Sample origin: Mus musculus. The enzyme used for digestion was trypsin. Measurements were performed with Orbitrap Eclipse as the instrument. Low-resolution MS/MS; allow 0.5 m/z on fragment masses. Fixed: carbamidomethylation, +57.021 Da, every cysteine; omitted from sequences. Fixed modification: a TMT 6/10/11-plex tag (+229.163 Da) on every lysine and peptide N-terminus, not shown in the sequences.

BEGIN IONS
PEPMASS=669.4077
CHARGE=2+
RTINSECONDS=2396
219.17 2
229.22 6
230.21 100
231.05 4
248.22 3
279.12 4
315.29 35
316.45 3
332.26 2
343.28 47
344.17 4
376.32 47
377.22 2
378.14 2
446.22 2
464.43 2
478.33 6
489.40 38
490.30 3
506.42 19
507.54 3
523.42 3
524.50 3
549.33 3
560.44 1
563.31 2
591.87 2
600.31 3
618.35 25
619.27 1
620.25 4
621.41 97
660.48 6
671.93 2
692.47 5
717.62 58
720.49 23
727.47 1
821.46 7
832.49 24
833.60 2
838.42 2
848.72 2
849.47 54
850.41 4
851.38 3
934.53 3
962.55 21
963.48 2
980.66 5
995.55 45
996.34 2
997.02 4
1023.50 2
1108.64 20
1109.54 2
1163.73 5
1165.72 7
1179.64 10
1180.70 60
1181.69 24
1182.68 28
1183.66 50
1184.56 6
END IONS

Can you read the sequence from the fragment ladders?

Neutral precursor mass: 1336.801 Da, from m/z 669.4077 at charge 2+.

y series, read from the C-terminus, beginning at water plus a proton (19.018):
y1 376.32: +357.30 = K(+229.16)
y2 489.40: +113.08 = L/I
y3 618.35: +128.95 = E
y4 717.62: +99.27 = V
y5 832.49: +114.87 = D
y6 995.55: +163.06 = Y
Interval from the last y ion to the full peptide (MH+): 342.26 = L/I with the terminal +229.16

b series, read from the N-terminus, beginning at a proton (1.007):
b1 343.28: +342.27 = L/I with the terminal +229.16
b2 506.42: +163.14 = Y
b3 621.41: +114.99 = D
b4 720.49: +99.08 = V
b5 849.47: +128.98 = E
b6 962.55: +113.08 = L/I
Last b ion to whole peptide (MH+, less water): 357.25 = K(+229.16)

Matched peptide: LYDVEIK. Calculated mass: 1336.801 Da. The mass differences alone cannot distinguish L from I.

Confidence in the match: high
Assignments: {"376.32": "y1 +K", "489.40": "y2 +I", "618.35": "y3 +E", "717.62": "y4 +V", "832.49": "y5 +D", "995.55": "y6 +Y", "343.28": "b1 +L", "506.42": "b2 +Y", "621.41": "b3 +D", "720.49": "b4 +V", "849.47": "b5 +E", "962.55": "b6 +I", "315.29": "a1", "478.33": "a2", "692.47": "a4", "821.46": "a5", "934.53": "a6", "660.48": "parent-H2O++", "377.22": "y1 M+1", "490.30": "y2 M+1", "507.54": "b2 M+1", "619.27": "y3 M+1", "833.60": "y5 M+1", "850.41": "b5 M+1", "963.48": "b6 M+1"}